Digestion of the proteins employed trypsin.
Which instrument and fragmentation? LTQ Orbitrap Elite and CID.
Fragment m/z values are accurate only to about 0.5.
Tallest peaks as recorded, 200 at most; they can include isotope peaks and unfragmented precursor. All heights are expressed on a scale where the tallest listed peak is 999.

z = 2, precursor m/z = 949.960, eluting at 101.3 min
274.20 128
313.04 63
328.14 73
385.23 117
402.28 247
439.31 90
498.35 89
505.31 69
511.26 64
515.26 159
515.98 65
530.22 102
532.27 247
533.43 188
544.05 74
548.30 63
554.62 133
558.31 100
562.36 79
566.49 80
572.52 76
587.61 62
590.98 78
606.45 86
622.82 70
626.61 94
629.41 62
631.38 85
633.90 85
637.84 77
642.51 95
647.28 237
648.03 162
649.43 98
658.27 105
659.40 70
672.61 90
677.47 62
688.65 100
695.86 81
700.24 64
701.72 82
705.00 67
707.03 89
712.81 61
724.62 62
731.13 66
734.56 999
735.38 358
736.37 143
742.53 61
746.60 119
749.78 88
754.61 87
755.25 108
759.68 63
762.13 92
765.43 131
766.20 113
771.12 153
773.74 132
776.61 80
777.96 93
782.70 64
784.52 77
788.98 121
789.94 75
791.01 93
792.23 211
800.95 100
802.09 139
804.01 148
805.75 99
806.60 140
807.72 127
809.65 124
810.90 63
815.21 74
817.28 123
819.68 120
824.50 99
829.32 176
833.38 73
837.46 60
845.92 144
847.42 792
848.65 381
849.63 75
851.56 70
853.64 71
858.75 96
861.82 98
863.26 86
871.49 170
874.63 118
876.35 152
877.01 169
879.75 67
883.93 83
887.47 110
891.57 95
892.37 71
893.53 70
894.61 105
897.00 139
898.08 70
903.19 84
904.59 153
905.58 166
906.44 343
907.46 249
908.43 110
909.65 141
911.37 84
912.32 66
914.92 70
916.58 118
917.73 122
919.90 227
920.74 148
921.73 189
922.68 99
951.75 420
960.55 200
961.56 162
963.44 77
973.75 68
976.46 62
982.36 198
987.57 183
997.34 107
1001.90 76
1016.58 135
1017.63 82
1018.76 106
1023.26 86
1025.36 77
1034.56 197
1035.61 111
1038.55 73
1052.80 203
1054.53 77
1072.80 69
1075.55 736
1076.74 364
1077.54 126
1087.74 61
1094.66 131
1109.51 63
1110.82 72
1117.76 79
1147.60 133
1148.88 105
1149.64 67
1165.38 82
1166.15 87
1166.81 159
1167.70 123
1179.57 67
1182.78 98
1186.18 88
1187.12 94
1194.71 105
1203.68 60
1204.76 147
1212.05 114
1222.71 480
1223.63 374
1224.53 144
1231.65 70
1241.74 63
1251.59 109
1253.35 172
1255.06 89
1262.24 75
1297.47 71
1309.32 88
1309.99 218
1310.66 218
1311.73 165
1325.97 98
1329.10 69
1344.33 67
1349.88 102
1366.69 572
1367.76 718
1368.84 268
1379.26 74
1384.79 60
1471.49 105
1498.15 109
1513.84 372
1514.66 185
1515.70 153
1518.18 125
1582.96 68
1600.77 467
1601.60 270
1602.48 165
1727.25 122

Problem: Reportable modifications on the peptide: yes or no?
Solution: Nope.

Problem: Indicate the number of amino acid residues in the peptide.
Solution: Residues: 18.

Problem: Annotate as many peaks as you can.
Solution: y6 at 734.56 | y7 at 847.42 | y9 at 1075.55 | b14 at 1367.76 | y12 at 1366.69 | y10 at 1222.71 | y14 at 1600.77 | y10 M+1 at 1223.63 | y13 at 1513.84 | y9 M+1 at 1076.74 | y6 M+1 at 735.38 | y14 M+1 at 1601.60 | b14 M+1 at 1368.84 | y4 at 532.27 | y5 at 647.28 | y8 at 960.55 | b11-H2O at 1034.56 | y13 M+1 at 1514.66 | b6-H2O or y4-NH3 at 515.26 | b12-H2O at 1147.60 | y2 at 274.20 | b11-H2O M+1 at 1035.61 | b9 at 824.50 | a8 at 649.43 | a7 at 562.36 | a6 at 505.31 | y14-H2O at 1582.96 | y5-H2O at 629.41 | b8 at 677.47

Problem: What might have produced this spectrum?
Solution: {"GAGISFGSFDILSDEEVR": "99%"}

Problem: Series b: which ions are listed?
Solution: b8, b9 and b14.

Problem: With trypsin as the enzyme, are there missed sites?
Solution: No, none.

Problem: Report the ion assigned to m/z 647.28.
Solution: That peak, m/z 647.28, is y5: the last 5 residues (DEEVR), charge 1+.